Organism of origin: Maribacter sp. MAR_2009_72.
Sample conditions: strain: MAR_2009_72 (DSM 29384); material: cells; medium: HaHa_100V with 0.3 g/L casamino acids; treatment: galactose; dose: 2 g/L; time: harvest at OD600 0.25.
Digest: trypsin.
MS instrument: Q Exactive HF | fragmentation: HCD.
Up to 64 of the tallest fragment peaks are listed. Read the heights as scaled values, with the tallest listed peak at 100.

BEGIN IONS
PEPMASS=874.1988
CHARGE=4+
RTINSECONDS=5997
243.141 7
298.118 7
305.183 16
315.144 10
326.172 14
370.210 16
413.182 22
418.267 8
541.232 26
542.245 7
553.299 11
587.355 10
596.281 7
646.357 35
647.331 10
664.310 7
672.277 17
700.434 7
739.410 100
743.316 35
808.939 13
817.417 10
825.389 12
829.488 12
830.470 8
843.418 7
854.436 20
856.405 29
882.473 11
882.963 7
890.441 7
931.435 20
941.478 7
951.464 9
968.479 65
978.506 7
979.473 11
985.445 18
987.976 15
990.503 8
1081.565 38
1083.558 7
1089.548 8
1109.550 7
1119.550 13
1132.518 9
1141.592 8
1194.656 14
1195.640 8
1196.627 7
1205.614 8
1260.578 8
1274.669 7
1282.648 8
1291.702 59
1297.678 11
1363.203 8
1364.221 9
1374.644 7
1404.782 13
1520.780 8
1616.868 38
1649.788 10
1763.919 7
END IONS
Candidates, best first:
1) NIPEWQMAIEFQNKFPDLPLINDPSHITGK with an M+1 precursor (confidence 75%)
2) N(+0.98)IPEWQMAIEFQNKFPDLPLINDPSHITGK (confidence 10%)
Measured neutral mass: 3492.766 Da (M+1 peak)
Assigned peaks, taking the likeliest candidate: 305.183 y3, 315.144 int(WQ), 326.172 int(PDL), 370.210 y7++, 413.182 int(PEW), 418.267 y4, 553.299 int(PLIND), 646.357 y12++, 672.277 int(PEWQM), 739.410 y7, 743.316 int(PEWQMA), 808.939 y15++, 854.436 y8, 882.473 y16++, 951.464 y9-NH3, 968.479 y9, 1081.565 y10, 1194.656 y11, 1196.627 y21-H2O++, 1205.614 y21++, 1274.669 y12-NH3, 1291.702 y12, 1297.678 y23++, 1363.203 y24++, 1404.782 y13, 1616.868 y15, 1763.919 y16